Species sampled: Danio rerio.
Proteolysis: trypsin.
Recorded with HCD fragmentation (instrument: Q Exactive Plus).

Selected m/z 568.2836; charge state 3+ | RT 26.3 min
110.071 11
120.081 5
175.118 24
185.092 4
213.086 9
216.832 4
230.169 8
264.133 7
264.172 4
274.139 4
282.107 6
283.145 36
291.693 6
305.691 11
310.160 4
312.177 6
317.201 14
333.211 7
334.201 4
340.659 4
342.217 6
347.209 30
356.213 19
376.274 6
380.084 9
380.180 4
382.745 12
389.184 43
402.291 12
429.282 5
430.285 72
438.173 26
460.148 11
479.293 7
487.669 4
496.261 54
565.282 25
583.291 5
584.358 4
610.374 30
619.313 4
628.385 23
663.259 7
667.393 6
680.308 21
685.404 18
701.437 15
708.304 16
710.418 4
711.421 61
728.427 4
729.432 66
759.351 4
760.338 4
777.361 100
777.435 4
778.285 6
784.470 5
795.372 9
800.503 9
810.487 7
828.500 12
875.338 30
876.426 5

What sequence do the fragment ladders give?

The precursor appears at m/z 568.2836 with charge 3+; its neutral mass is 1701.829 Da.

The y ions, taken from the C-terminus, build up from water plus a proton (19.018):
y1 175.118: +156.100 = R
y2 312.177: +137.059 = H
y4 496.261: +184.084 = a gap consistent with P + S
y5 663.259: +166.998 = S(+79.97)
y6 778.285: +115.026 = D
y7 875.338: +97.053 = P
Last y -> MH+ (whole peptide): 827.50 = residues left unassigned

Start at 1.007 (a proton) and follow the b series from the N-terminus:
b1 317.201: +316.194 = S with the terminal +229.16
b2 430.285: +113.084 = L/I
b4 628.385: +198.100 = a gap consistent with P + T
b5 729.432: +101.047 = T
b6 828.500: +99.068 = V

Result: [+229.1629]-SL[198.100 Da]TVPDS[+79.9663][184.084 Da]HR, incomplete where a mass is shown. L = Leu or Ile.

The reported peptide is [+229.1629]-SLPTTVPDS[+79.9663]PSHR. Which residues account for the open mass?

198.100: PT, 198.100 by calculation
184.084: PS, 184.085 by calculation
Whole peptide: calculated 1701.829 Da, measured 1701.829.

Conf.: 0.99
Identified fragments: {"175.118": "y1", "312.177": "y2", "496.261": "y4", "663.259": "y5", "778.285": "y6", "875.338": "y7", "438.173": "y7 2+", "317.201": "b1", "430.285": "b2", "628.385": "b4", "729.432": "b5", "828.500": "b6", "565.282": "y5-H3PO4", "283.145": "y5-H3PO4 2+", "680.308": "y6-H3PO4", "340.659": "y6-H3PO4 2+", "777.361": "y7-H3PO4", "389.184": "y7-H3PO4 2+", "876.426": "y8-H3PO4", "610.374": "b4-H2O", "711.421": "b5-H2O", "810.487": "b6-H2O", "402.291": "a2", "701.437": "a5", "800.503": "a6", "185.092": "int PS", "213.086": "int PD", "380.084": "int PDS[+79.9663]", "110.071": "imm H", "230.169": "whole tag"}